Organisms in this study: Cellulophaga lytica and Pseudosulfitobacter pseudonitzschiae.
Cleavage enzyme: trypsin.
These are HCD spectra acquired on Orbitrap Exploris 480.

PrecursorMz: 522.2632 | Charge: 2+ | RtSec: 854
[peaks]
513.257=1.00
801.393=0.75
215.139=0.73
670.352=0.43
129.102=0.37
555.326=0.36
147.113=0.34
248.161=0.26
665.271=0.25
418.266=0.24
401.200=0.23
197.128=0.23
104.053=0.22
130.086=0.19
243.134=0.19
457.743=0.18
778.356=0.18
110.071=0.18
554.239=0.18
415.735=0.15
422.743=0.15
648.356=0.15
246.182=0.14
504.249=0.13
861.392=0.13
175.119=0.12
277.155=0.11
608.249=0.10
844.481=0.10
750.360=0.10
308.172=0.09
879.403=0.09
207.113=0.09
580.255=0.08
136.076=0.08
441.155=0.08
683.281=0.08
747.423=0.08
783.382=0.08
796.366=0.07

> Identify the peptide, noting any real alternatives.
ELMDHGITK
Assignment confidence: 0.99

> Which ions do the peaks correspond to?
immonium M 104.053
immonium H 110.071
y1-18 129.102
y1-17 130.086
y1 147.113
a2 215.139
b2 243.134
y2 248.161
HGI internal 308.172
y7(2+) 401.200
y4 418.266
MDHG internal 441.155
y8(2+) 457.743
precursor-18(2+) 513.257
y5 555.326
b5-18 608.249
b6-18 665.271
y6 670.352
b6 683.281
b7-18 778.356
y7-18 783.382
b7 796.366
y7 801.393
b8-18 879.403

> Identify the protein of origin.
Fused isobutyryl-CoA mutase (icmF, F0RHS9, Cellulophaga lytica), residues 112 to 120.

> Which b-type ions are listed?
b2, b6 and b7.

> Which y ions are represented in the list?
y1, y2, y4, y5, y6, y7 and y8.

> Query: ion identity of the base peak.
The peak at m/z 513.257 is assigned to precursor-18(2+), which represents the whole peptide after loss of water.